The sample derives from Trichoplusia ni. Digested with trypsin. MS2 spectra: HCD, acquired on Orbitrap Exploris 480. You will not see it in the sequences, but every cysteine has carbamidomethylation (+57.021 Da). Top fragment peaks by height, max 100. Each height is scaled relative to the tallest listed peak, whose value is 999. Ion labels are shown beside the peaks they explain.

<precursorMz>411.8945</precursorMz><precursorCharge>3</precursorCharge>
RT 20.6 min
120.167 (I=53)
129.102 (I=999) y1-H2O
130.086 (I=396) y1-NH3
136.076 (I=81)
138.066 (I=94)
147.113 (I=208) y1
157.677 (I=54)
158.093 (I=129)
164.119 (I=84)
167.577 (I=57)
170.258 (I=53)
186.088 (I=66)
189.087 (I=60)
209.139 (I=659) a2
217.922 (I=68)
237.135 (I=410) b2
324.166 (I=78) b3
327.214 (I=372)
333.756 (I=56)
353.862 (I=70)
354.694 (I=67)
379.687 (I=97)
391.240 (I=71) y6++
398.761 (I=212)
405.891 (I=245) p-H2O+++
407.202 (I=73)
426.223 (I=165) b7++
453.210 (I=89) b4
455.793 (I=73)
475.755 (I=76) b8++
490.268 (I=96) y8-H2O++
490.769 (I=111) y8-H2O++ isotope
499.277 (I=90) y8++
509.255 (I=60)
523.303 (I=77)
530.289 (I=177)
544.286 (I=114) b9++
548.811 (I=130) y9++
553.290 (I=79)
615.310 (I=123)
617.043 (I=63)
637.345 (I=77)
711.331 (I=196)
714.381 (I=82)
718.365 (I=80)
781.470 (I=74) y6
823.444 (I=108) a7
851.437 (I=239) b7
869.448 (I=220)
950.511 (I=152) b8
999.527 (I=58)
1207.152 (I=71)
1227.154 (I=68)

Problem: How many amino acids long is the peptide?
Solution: 10 residues.

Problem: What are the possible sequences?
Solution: {"HVSELERVHK": "high"}

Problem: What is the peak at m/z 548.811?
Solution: m/z 548.811: y9++, the last 9 residues (VSELERVHK), charge 2+.

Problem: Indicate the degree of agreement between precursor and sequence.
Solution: The calculated m/z is 411.8948, so the error is -0.7 ppm.

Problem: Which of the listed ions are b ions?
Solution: b2, b3, b4, b7, b8 and b9.